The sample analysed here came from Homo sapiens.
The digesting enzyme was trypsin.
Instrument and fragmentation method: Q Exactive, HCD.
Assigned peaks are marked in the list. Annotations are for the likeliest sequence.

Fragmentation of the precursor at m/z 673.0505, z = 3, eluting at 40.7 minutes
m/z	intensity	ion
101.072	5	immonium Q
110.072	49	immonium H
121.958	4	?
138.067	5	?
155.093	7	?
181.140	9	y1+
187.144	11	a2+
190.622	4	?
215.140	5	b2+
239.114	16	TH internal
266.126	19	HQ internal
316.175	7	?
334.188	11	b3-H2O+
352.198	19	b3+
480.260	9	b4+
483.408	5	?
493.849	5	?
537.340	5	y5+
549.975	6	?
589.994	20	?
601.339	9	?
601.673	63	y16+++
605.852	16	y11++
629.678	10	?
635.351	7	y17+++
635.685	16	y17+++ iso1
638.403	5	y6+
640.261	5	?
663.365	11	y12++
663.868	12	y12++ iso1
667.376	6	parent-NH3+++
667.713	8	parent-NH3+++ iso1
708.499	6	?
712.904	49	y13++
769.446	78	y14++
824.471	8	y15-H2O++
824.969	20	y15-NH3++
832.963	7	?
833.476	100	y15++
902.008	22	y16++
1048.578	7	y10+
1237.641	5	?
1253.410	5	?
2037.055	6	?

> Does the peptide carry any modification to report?
Yes, this peptide carries a heavy SILAC label on R8 and a heavy SILAC label on R18.

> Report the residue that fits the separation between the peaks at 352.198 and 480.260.
Peak-to-peak difference 128.062; matches glutamine (Q), residue mass 128.059.

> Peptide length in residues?
It contains 18 residues.

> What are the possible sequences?
ITHQIVDR(+6.02)PGQQTSVIGR(+6.02)
Match confidence: 0.99